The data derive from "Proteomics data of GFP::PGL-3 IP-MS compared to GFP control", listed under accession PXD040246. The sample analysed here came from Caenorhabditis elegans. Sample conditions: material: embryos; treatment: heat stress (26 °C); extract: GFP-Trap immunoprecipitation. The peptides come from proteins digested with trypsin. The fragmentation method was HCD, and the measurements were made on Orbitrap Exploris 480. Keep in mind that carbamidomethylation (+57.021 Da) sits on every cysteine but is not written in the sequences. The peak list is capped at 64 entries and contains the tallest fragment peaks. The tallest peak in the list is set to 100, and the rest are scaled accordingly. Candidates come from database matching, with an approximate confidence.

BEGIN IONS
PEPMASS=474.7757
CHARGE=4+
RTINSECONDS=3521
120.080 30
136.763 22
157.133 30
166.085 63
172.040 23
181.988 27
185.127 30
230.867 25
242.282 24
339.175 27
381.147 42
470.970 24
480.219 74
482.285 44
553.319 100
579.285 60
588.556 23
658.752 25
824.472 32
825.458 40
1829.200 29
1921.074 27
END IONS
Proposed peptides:
1. NHEVVPLALVSAIAGIHR (prob. 0.90)
Formula: C85H142N26O23; Calculated monoisotopic mass: 1895.0741 Da; Share of listed intensity explained: 50%; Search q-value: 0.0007; From protein: Serine/threonine-protein kinase RIO2 (riok-2, Q95Q34); Measured neutral mass: 1895.074 Da
What each peak is:
| m/z | ion |
|---|---|
| 157.13 | int LA-CO |
| 185.13 | int LA |
| 381.15 | b(3)+ |
| 480.22 | b(4)+ |
| 482.29 | y(4)+ |
| 553.32 | y(5)+ |
| 579.29 | b(5)+ |
| 824.47 | y(8)+ |